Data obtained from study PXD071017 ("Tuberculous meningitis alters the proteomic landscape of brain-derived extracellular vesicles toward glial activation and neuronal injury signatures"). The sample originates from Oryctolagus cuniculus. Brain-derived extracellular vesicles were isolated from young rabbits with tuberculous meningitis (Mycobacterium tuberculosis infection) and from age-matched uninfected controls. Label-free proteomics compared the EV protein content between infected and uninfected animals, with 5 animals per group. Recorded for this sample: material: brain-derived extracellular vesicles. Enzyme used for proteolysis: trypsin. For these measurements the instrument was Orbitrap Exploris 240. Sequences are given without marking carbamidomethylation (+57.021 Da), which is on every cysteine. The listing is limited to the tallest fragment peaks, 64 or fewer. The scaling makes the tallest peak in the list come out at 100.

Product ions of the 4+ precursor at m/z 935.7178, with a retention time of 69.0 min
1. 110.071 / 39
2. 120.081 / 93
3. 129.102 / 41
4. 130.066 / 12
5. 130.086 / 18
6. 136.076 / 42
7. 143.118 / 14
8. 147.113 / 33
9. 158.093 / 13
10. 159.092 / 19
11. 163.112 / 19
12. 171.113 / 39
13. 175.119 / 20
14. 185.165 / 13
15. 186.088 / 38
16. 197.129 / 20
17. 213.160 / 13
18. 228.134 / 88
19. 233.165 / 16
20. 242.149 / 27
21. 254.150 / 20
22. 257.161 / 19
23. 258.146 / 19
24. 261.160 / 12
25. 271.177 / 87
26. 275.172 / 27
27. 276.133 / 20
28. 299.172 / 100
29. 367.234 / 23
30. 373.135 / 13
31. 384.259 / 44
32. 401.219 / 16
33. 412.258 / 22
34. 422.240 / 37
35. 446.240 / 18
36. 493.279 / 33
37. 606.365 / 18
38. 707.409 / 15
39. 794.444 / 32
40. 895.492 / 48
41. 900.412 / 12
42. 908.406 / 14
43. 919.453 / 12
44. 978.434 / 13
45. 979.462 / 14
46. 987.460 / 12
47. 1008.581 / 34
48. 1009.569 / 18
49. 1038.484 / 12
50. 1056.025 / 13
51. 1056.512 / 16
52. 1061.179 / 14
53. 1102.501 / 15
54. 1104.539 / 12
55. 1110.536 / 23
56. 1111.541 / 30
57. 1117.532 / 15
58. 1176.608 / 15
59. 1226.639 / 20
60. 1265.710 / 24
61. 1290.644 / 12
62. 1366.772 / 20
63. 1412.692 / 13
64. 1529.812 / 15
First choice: LGGALFTEQDEQVIQHCFHYTGTVLTSTLAFQK (near certain)
Modified residues: only the fixed ones; Error: +1.8 ppm; Explained intensity: 75%; Backbone bonds with an ion: 19 of 32; Protein: Phosphodiesterase (PDE2A, G1U4Q4); Location: 348-380; Taxon: Oryctolagus cuniculus; Neutral mass: 3738.842 Da; Residues the ladder does not order: L1-G2, T7-V13, I14-Q15, H16-H19, G22-V24
Annotated peaks:
1. 110.071 / 39 = H immonium
2. 120.081 / 93 = F immonium
3. 129.102 / 41 = y1-H2O
4. 130.066 / 12 = n/a
5. 130.086 / 18 = y1-NH3
6. 136.076 / 42 = Y immonium
7. 143.118 / 14 = a2
8. 147.113 / 33 = y1
9. 158.093 / 13 = n/a
10. 159.092 / 19 = n/a
11. 163.112 / 19 = n/a
12. 171.113 / 39 = b2
13. 175.119 / 20 = n/a
14. 185.165 / 13 = int. VI-CO
15. 186.088 / 38 = int. GGA
16. 197.129 / 20 = n/a
17. 213.160 / 13 = int. VI
18. 228.134 / 88 = b3
19. 233.165 / 16 = int. LF-CO
20. 242.149 / 27 = int. IQ
21. 254.150 / 20 = n/a
22. 257.161 / 19 = y2-H2O
23. 258.146 / 19 = y2-NH3
24. 261.160 / 12 = int. LF
25. 271.177 / 87 = a4
26. 275.172 / 27 = y2
27. 276.133 / 20 = int. FQ
28. 299.172 / 100 = b4
29. 367.234 / 23 = n/a
30. 373.135 / 13 = int. EQD
31. 384.259 / 44 = a5
32. 401.219 / 16 = n/a
33. 412.258 / 22 = b5
34. 422.240 / 37 = y3
35. 446.240 / 18 = n/a
36. 493.279 / 33 = y4
37. 606.365 / 18 = y5
38. 707.409 / 15 = y6
39. 794.444 / 32 = y7
40. 895.492 / 48 = y8
41. 900.412 / 12 = n/a
42. 908.406 / 14 = n/a
43. 919.453 / 12 = n/a
44. 978.434 / 13 = n/a
45. 979.462 / 14 = n/a
46. 987.460 / 12 = n/a
47. 1008.581 / 34 = y9
48. 1009.569 / 18 = n/a
49. 1038.484 / 12 = n/a
50. 1056.025 / 13 = y18(2+)
51. 1056.512 / 16 = n/a
52. 1061.179 / 14 = y27(3+)
53. 1102.501 / 15 = n/a
54. 1104.539 / 12 = n/a
55. 1110.536 / 23 = n/a
56. 1111.541 / 30 = y19-NH3(2+)
57. 1117.532 / 15 = n/a
58. 1176.608 / 15 = y20(2+)
59. 1226.639 / 20 = n/a
60. 1265.710 / 24 = y12
61. 1290.644 / 12 = n/a
62. 1366.772 / 20 = y13
63. 1412.692 / 13 = n/a
64. 1529.812 / 15 = y14